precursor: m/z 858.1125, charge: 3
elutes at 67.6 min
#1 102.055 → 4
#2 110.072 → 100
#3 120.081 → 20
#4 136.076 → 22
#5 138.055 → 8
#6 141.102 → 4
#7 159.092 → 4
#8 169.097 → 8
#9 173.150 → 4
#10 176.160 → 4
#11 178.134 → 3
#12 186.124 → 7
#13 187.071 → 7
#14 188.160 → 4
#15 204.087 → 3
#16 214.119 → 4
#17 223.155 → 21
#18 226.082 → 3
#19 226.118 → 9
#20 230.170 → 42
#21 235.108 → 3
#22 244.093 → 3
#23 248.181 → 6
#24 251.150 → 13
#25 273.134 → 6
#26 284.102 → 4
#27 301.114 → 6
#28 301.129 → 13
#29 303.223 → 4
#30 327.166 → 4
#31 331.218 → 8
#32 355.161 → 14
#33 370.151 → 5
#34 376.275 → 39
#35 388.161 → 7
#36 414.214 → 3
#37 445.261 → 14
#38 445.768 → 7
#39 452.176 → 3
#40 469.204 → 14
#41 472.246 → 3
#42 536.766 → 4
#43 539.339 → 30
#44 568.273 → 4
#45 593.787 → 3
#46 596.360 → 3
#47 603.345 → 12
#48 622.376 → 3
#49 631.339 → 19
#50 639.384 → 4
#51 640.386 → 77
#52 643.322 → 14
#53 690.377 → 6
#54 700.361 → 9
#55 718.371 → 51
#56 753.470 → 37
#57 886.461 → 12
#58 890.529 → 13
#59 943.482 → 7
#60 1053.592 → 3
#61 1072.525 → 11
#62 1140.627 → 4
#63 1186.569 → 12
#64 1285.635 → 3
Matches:
#1 (tmt)-TNWSPAGENVFSYHITYK(tmt) | 0.99
Formula: C114[13C]8H176N26[15N]2O33
Precursor error: -0.3 ppm
Matched intensity: 91%
Bond coverage: 16 of 17
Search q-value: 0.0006
Organism: Homo sapiens
Identified fragments: H immonium 110.072, y3 640.386, b4 718.371, cleaved tag 230.170, y1 376.275, y4 753.470, y2 539.339, Y immonium 136.076, internal HI-CO 223.155, F immonium 120.081, b3 631.339, b2 445.261, internal PAGE 355.161, internal PAGEN 469.204, y5 890.529, internal NW 301.129, internal HI 251.150, b6 886.461, b9 1186.569, a3 603.345, b8 1072.525, b4-H2O 700.361, internal PAG 226.118, internal PA 169.097, b1 331.218, internal NWS 388.161, internal NV-CO 186.124, b7 943.482, internal GE 187.071, y5++ 445.768, a4 690.377, internal NW-CO 273.134, internal GEN 301.114, internal NWS-H2O 370.151, internal PA-CO 141.102, internal PAGENV 568.273, E immonium 102.055, internal NV 214.119, y7 1140.627, a1 303.223, W immonium 159.092, y6 1053.592, b10 1285.635, internal EN 244.093, internal EN-H2O 226.082, y3-H2O 622.376, internal YHI 414.214, internal FS 235.108

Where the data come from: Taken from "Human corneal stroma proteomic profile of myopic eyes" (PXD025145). The origin of the sample is Homo sapiens. Experimental condition: run type: fraction series; material: corneal stroma tissue (surgical lenticule); clinical group: myopia; tmt channels: low myopia (3 pools) and high myopia (3 pools); fraction: fraction 14. The protein sample was treated with trypsin for digestion. The instrument was Q Exactive, and the fragmentation method was HCD.